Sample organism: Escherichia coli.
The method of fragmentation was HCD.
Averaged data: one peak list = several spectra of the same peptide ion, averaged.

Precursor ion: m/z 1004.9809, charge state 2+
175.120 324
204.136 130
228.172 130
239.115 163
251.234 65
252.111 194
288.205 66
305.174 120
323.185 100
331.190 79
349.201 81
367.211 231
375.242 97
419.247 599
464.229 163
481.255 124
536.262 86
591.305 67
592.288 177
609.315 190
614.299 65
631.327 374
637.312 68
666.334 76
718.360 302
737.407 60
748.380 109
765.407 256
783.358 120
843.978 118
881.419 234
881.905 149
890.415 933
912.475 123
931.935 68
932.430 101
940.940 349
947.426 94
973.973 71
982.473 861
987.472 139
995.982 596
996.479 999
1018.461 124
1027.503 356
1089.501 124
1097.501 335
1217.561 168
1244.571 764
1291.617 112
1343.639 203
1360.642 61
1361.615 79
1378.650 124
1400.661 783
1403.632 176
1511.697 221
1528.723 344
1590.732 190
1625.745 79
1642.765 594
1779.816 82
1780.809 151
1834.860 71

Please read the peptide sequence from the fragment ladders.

The precursor at m/z 1004.9809, charge 2+, has a neutral mass of 2007.947 Da.

y series from the C-terminal end, starting value H2O + H+ (19.018):
y1 175.120: +156.102 = R
y2 288.205: +113.085 = L/I
y3 419.247: +131.042 = M
y5 631.327: +212.080 = maybe D + P; order not shown
y6 718.360: +87.033 = S
y7 881.419: +163.059 = Y
y8 982.473: +101.054 = T
y9 1097.501: +115.028 = D
y10 1244.571: +147.070 = F
y11 1343.639: +99.068 = V
y12 1400.661: +57.022 = G
y13 1528.723: +128.062 = Q
y14 1642.765: +114.042 = N
y15 1779.816: +137.051 = H
Subtracting the last y ion from MH+: 229.14 = maybe K + T; order not shown

The b-ion series, read from the N-terminus, with a start of 1.007 (one proton):
b? 367.211: +366.204 = an unresolved gap
b? 481.255: +114.044 = N
b? 609.315: +128.060 = Q
b? 666.334: +57.019 = G
b? 765.407: +99.073 = V
b? 912.475: +147.068 = F
b? 1027.503: +115.028 = D
b? 1291.617: +264.114 = maybe T + Y; order not shown
b? 1378.650: +87.033 = S
b? 1590.732: +212.082 = maybe D + P; order not shown
b? 1834.860: +244.128 = maybe F + P, or L/I + M; order not shown
Subtract the last b ion from the whole peptide (MH+, less water): 156.08 = R

The steps fix <gap 229.14>HNQGVFDTYS<gap 212.082>MLR, where a mass stands for residues that they leave open. Any L could be I.

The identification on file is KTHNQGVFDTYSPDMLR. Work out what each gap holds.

Gap 229.14 -> KT (229.143)
Gap 212.082 -> PD (212.080)
Peptide mass: 2007.947 Da (calculated).

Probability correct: 99%
What each peak is: {"y1+": 175.120, "internal TH": 239.115, "internal HN": 252.111, "y2+": 288.205, "b3-H2O+": 349.201, "b3+": 367.211, "y3+": 419.247, "b4-NH3+": 464.229, "b4+": 481.255, "b5-H2O+": 591.305, "b5-NH3+": 592.288, "b5+": 609.315, "y5-NH3+": 614.299, "y5+": 631.327, "b11-H2O++": 637.312, "b6+": 666.334, "y6+": 718.360, "a7+": 737.407, "b7-NH3+": 748.380, "b7+": 765.407, "y7+": 881.419, "y15-NH3++": 881.905, "y15++": 890.415, "b8+": 912.475, "y16-H2O++": 931.935, "y16-NH3++": 932.430, "y16++": 940.940, "y8+": 982.473, "precursor-H2O++": 995.982, "precursor-NH3++": 996.479, "b9+": 1027.503, "y9+": 1097.501, "y10+": 1244.571, "b11+": 1291.617, "y11+": 1343.639, "b12-H2O+": 1360.642, "b12-NH3+": 1361.615, "b12+": 1378.650, "y12+": 1400.661, "y13-NH3+": 1511.697, "y13+": 1528.723, "b14+": 1590.732, "y14-NH3+": 1625.745, "y14+": 1642.765, "y15+": 1779.816, "y15+ isotope": 1780.809, "b16+": 1834.860}